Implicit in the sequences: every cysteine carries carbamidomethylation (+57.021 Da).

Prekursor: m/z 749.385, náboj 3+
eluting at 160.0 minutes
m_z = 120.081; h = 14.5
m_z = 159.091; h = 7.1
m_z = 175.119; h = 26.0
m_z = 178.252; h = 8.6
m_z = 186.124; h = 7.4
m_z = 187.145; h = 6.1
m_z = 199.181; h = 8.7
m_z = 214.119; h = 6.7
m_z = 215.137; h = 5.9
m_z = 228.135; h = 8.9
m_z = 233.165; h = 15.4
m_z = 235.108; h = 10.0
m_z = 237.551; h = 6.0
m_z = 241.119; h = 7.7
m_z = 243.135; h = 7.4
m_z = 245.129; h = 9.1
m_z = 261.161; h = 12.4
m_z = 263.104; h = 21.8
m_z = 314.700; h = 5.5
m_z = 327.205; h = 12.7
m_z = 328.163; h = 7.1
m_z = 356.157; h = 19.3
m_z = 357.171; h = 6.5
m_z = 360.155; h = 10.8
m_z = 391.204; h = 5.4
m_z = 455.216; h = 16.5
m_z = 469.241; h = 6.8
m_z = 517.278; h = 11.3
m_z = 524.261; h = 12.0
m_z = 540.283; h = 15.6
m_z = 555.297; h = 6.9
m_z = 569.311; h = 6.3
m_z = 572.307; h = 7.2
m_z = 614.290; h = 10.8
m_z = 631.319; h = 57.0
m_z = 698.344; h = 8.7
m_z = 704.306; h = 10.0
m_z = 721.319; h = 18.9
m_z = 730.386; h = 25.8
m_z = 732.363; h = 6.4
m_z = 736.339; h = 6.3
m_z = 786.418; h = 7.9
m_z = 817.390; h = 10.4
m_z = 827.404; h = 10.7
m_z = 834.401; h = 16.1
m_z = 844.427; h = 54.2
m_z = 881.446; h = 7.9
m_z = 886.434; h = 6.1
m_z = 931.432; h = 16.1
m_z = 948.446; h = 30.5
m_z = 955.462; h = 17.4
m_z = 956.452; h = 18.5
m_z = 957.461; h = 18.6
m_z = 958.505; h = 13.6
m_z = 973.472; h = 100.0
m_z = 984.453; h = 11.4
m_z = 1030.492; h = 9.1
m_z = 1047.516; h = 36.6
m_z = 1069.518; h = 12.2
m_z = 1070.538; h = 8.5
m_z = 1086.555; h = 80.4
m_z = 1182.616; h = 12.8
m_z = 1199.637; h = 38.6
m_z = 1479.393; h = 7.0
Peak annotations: y_1 +R (175.119) | y_4 +NLD (517.278) | y_5 +N (631.319) | y_6 +V (730.386) | y_7 +N (844.427) | y_8 +E (973.472) | y_9 +I (1086.555) | y_10 +L (1199.637) | b_2 +FD (263.104) | b_7 (721.319) | b_8 +I (834.401) | b_9 +N (948.446) | b_10 +V (1047.516) | y_5-NH3 (614.290) | y_7-NH3 (827.404) | y_8-H2O (955.462) | y_8-NH3 (956.452) | y_10-NH3 (1182.616) | b_10-NH3 (1030.492) | a_2 (235.108) | internal VN-CO (186.124) | internal VN (214.119) | internal IN (228.135) | internal IE (243.135) | internal INV (327.205) | internal NVN (328.163) | internal NSSA (360.155) | F immonium (120.081) | y_8-NH3 iso1 (957.461)
Proposed peptide: FDVNSSAINVLIENVNNLDR [99%]
Elemental formula: C96H156N28O34
Intensity explained: 68%
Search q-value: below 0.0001
Residues the ladder does not order: F1-D2, V3-A7, N17-D19

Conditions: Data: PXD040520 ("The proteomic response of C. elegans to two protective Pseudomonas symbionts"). Biological source: Caenorhabditis elegans. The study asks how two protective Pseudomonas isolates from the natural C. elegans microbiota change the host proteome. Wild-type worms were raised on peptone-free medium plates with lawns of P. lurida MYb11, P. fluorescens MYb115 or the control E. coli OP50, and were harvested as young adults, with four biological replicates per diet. The sample: material: whole body; genotype: wild type; treatment: Escherichia coli OP50 (control); time: 12 h post L4 (young adult); medium: peptone-free medium plates. Digestion was done with trypsin. The instrument was Orbitrap Fusion Lumos, and the fragmentation method was HCD.